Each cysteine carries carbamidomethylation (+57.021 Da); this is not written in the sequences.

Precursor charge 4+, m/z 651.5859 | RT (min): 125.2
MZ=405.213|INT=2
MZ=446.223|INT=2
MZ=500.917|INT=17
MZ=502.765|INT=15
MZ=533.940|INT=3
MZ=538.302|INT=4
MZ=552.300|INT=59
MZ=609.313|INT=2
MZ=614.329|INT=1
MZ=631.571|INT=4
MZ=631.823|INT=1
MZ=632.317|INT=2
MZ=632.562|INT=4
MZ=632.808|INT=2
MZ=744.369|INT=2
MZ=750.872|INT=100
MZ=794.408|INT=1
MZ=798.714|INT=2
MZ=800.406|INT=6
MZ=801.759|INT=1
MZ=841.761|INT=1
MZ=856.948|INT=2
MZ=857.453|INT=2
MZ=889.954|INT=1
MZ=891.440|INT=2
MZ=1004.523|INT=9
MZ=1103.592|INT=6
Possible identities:
- DRIMEVFLVPADPQCRPIQYR 0.90
Chemical formula: C115H183N33O32S2 | Error: -0.1 ppm | Share of listed intensity explained: 91% | Source protein: Ubiquitin carboxyl-terminal hydrolase 4 (Usp4, P35123) | Residues whose order the peaks leave open: D1-V6, P10-D12, P13-R21
What each peak is:
MZ=405.213|INT=2 int IQY
MZ=446.223|INT=2 b7^2
MZ=500.917|INT=17 y12^3
MZ=502.765|INT=15 b8^2
MZ=533.940|INT=3 y13^3
MZ=538.302|INT=4 ?
MZ=552.300|INT=59 b9^2
MZ=609.313|INT=2 y9^2
MZ=614.329|INT=1 ?
MZ=631.571|INT=4 ?
MZ=631.823|INT=1 ?
MZ=632.317|INT=2 ?
MZ=632.562|INT=4 ?
MZ=632.808|INT=2 ?
MZ=744.369|INT=2 b6
MZ=750.872|INT=100 y12^2
MZ=794.408|INT=1 ?
MZ=798.714|INT=2 ?
MZ=800.406|INT=6 y13^2
MZ=801.759|INT=1 ?
MZ=841.761|INT=1 ?
MZ=856.948|INT=2 y14^2
MZ=857.453|INT=2 y14^2+i
MZ=889.954|INT=1 ?
MZ=891.440|INT=2 b7
MZ=1004.523|INT=9 b8
MZ=1103.592|INT=6 b9

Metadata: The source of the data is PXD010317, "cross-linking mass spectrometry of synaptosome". Source species: Mus musculus. Cross-linking mass spectrometry with the MS-cleavable cross-linker DSSO was used to map protein-protein interactions and complex architecture in synaptosome and microsome fractions from mouse hippocampus and cerebellum. Each preparation was fractionated by strong cation exchange and the later, higher-charged fractions were analysed by LC-MS. Synaptosomes/microsomes isolated by sucrose-gradient centrifugation, cross-linked with 1 mM DSSO, reduced, alkylated, Lys-C/trypsin digested, SCX fractionated; C18 reversed-phase LC on Orbitrap with CID-MS2-MS3-ETD-MS2 acquisition. Proteins were subjected to digestion with trypsin. Fragment spectra were generated by CID and measured on LTQ Orbitrap Elite.